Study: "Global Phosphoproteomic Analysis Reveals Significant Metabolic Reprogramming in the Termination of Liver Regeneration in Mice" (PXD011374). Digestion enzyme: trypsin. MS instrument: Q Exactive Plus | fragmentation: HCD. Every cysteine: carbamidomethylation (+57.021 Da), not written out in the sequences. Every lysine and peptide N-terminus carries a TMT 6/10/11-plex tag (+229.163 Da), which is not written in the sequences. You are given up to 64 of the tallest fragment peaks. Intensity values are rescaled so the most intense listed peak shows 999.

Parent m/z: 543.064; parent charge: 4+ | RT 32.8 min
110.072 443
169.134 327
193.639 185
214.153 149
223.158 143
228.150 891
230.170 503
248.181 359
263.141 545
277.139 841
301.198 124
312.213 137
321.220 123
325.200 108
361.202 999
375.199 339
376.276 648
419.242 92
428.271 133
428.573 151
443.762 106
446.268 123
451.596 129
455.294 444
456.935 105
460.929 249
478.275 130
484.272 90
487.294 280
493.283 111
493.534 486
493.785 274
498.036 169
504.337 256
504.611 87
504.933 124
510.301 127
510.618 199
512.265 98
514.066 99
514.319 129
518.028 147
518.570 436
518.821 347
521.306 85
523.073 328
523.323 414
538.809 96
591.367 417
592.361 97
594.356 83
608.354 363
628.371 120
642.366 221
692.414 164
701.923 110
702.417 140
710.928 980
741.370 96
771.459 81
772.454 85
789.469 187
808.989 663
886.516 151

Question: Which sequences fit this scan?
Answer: RS[Phospho]PVPARPLPPTSQK
Probability: 99%
Other possibilities: none

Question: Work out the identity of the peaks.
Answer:
y(1): 376.28
y(2): 504.34
y(3): 591.37
y(4): 692.41
y(5): 789.47
y(6): 886.52
y(6)²⁺: 443.76
y(11)²⁺: 710.93
y(13)²⁺: 808.99
b(1)²⁺: 193.64
b(2)²⁺: 277.14
b(4)²⁺: 375.20
b(9)²⁺: 642.37
b(10)³⁺: 460.93
b(11)³⁺: 493.28
y(5)-H2O: 771.46
y(11)-H2O²⁺: 701.92
y(11)-NH3²⁺: 702.42
b(2)-H3PO4: 455.29
b(2)-H3PO4²⁺: 228.15
prec-H3PO4⁴⁺: 518.57
prec-NH3⁴⁺: 538.81
internal PAR: 325.20
tag ion: 230.17
prec-H3PO4⁴⁺ 13C: 518.82

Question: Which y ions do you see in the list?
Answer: y1, y2, y3, y4, y5, y6, y11 and y13.

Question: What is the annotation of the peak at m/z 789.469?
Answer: The signal at m/z 789.469 is annotated y(5): the last 5 residues (PTSQK), charge 1+.